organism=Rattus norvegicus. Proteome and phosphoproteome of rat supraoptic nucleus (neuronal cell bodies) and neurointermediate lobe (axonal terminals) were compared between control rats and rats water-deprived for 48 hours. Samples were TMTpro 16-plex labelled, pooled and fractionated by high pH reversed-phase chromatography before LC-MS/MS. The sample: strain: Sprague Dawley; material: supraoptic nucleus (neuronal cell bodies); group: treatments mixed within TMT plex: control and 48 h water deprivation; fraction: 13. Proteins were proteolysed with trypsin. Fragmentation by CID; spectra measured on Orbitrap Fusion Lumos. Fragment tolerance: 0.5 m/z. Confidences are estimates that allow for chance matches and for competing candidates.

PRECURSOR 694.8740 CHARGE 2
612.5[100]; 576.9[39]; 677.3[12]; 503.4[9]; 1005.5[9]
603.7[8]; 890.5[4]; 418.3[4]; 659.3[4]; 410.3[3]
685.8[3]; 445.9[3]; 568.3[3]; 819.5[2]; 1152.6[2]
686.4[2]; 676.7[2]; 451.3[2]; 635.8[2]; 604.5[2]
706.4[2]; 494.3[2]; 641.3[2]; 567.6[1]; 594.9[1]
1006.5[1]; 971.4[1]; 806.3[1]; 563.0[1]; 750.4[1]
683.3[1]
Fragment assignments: 418.3 (b(1) +(tmtpro)-I) | 706.4 (b(4) +SSN) | 819.5 (b(5) +L) | 890.5 (b(6) +A) | 1005.5 (b(7) +D) | 1152.6 (b(8) +F) | 685.8 (p-18^2) | 1006.5 (b(7)+i)
Candidate sequences:
* (tmtpro)-ISSNLADFAF	90%
Theoretical neutral mass: 1387.7308 Da
Precursor mass error: +1.9 ppm
Backbone bonds with an ion: 6 of 9
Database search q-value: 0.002
Precursor neutral mass: 1387.733 Da
Peptide ends: one end was not made by the enzyme
Order not fixed by the main ion series: S2-N4, A9-F10